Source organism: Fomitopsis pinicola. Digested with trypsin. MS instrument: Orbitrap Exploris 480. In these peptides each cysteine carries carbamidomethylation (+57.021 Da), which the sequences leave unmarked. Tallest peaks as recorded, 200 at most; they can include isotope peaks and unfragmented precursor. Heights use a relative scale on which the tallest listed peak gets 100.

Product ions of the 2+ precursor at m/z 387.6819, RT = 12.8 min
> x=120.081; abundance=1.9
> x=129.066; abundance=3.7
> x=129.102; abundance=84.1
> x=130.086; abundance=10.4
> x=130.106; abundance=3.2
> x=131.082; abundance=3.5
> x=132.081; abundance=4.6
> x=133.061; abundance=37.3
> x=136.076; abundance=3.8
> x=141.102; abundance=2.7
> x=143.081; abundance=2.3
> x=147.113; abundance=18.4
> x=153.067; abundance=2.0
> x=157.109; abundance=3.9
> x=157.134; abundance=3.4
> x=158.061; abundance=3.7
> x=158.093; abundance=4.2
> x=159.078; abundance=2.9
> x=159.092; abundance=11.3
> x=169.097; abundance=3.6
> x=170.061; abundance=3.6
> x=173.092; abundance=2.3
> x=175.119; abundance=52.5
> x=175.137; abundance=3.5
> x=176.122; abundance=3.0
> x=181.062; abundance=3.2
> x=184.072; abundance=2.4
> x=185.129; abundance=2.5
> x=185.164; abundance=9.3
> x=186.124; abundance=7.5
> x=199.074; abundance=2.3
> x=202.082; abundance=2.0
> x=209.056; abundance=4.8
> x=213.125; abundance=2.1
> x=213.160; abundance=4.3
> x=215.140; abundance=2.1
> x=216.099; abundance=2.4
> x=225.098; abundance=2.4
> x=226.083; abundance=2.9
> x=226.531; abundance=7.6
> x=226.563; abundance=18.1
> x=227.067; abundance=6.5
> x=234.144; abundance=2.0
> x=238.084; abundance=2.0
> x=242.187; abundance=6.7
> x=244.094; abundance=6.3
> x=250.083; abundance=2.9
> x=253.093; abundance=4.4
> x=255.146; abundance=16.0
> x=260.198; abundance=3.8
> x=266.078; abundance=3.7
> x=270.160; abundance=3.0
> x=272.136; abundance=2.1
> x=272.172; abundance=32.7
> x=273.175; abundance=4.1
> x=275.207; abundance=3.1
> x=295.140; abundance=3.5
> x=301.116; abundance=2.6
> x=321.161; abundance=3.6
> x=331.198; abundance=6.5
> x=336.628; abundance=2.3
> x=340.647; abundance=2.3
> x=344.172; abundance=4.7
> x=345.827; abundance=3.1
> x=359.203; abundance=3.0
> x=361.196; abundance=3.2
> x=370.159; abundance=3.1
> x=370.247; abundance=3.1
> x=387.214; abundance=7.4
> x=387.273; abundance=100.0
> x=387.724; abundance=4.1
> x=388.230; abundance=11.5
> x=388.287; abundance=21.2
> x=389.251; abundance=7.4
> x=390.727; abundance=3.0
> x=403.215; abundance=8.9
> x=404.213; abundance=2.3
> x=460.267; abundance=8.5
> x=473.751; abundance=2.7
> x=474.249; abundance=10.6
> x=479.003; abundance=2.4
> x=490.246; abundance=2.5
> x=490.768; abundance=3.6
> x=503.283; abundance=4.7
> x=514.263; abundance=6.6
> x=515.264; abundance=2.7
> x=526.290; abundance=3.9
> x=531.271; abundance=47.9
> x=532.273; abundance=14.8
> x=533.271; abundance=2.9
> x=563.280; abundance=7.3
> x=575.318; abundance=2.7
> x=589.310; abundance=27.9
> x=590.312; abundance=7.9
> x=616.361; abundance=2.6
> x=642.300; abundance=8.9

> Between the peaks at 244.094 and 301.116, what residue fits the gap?
The distance between the peaks is 57.022, which fits the residue mass of glycine (G), 57.021.

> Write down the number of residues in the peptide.
The peptide has 7 residues.

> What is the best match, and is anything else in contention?
DQGAMPR
Probability correct: 98%

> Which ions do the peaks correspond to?
157.109 y1-H2O
158.093 y1-NH3
175.119 y1
176.122 y1 M+1
216.099 a2
226.083 b2-H2O
244.094 b2
255.146 y2-NH3
272.172 y2
273.175 y2 M+1
301.116 b3
403.215 y3
474.249 y4
531.271 y5
532.273 y5 M+1
642.300 y6-NH3

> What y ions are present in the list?
y1, y2, y3, y4 and y5.

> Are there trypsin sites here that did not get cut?
There are none.

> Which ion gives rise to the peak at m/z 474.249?
Peak at m/z 474.249, assigned y4: the last 4 residues (AMPR), charge 1+.